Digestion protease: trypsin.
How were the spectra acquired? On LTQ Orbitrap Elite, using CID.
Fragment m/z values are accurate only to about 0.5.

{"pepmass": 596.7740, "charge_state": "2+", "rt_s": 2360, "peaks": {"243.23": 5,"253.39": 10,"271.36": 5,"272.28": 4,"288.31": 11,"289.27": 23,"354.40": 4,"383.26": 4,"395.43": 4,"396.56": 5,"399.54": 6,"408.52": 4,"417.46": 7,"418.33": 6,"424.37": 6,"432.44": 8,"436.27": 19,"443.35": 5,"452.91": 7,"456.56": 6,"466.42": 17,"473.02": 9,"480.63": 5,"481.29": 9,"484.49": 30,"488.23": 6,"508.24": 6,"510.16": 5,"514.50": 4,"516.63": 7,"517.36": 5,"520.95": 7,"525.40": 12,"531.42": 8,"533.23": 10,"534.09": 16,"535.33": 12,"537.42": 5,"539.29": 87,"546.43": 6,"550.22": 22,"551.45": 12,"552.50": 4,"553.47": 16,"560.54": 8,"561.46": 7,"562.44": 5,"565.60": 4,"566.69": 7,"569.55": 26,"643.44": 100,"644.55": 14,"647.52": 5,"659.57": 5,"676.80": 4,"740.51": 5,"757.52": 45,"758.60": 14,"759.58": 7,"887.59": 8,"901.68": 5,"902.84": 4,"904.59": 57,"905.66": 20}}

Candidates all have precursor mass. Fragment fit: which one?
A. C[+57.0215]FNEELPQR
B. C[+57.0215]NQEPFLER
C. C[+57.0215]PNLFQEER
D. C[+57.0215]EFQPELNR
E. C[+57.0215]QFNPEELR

Select E (C[+57.0215]QFNPEELR).

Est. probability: 0.99
Marked peaks:
ion	m/z
y2+	288.31
y3+	417.46
y4+	546.43
y5+	643.44
y6+	757.52
y7+	904.59
b2+	289.27
b3+	436.27
b4+	550.22
b5+	647.52
y6-NH3+	740.51
b4-NH3+	533.23
y5+ iso1	644.55
y6+ iso1	758.60
y7+ iso1	905.66